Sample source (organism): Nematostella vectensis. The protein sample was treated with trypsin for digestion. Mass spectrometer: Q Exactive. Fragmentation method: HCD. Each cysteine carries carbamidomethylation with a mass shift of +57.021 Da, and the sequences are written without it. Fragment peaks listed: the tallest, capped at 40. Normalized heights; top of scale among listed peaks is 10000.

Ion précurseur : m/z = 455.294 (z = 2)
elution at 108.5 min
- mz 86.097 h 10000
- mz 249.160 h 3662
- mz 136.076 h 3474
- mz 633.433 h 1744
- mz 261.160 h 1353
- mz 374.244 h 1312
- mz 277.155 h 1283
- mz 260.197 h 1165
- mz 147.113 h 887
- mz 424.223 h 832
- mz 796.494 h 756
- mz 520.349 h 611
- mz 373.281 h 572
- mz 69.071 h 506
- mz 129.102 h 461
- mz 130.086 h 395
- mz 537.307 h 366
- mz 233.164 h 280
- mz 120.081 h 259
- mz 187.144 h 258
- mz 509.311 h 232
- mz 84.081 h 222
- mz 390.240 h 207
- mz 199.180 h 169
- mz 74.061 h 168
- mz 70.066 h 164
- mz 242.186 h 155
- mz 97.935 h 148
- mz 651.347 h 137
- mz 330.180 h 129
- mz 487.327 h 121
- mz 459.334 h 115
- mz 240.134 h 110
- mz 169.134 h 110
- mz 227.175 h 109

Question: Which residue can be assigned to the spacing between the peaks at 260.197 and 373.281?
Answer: The match is leucine or isoleucine (L/I): gap 113.084, residue mass 113.084.

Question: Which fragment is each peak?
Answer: 84.081 -> imm(K-NH3) | 86.097 -> imm(L/I) | 120.081 -> imm(F) | 129.102 -> y1-H2O | 130.086 -> y1-NH3 | 136.076 -> imm(Y) | 147.113 -> y1 | 199.180 -> LI-CO internal | 227.175 -> LI internal | 233.164 -> LF-CO internal | 242.186 -> y2-H2O | 249.160 -> a2 | 260.197 -> y2 | 261.160 -> LF internal | 277.155 -> b2 | 373.281 -> y3 | 374.244 -> LFL internal | 390.240 -> b3 | 424.223 -> YLF internal | 487.327 -> LFLI internal | 509.311 -> a4 | 520.349 -> y4 | 537.307 -> b4 | 633.433 -> y5 | 796.494 -> y6

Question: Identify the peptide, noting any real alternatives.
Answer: IYLFLIK
Assignment confidence: 0.99

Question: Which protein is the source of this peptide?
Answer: Glycine--tRNA ligase (NEMVEDRAFT_v1g162025, A7RRU7), residues 359 to 365.

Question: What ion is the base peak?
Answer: Identity of m/z 86.097: imm(L/I) - the immonium ion of leucine or isoleucine.